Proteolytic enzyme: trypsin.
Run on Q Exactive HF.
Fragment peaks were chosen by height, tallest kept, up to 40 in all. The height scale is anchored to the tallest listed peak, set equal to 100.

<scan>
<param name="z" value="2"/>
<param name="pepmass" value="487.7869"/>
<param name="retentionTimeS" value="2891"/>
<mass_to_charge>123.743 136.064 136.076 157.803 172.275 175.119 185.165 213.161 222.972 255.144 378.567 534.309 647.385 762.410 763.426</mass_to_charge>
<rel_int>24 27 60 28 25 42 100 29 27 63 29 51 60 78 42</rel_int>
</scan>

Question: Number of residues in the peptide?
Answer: 8 amino acid residues.

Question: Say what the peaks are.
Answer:
- imm Y, 136.08
- y1, 175.12
- a2, 185.17
- b2, 213.16
- y4, 534.31
- y5, 647.39
- y6, 762.41

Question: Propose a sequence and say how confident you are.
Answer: LVDIPVYR
Assignment confidence: 85%
Runners-up: anything else (prob. 15%)

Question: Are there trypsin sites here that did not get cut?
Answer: Zero missed sites.

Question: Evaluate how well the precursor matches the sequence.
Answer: The calculated m/z comes out at 487.7871, for an error of -0.4 ppm.

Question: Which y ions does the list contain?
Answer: y1, y4, y5 and y6.

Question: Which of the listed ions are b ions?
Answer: b2.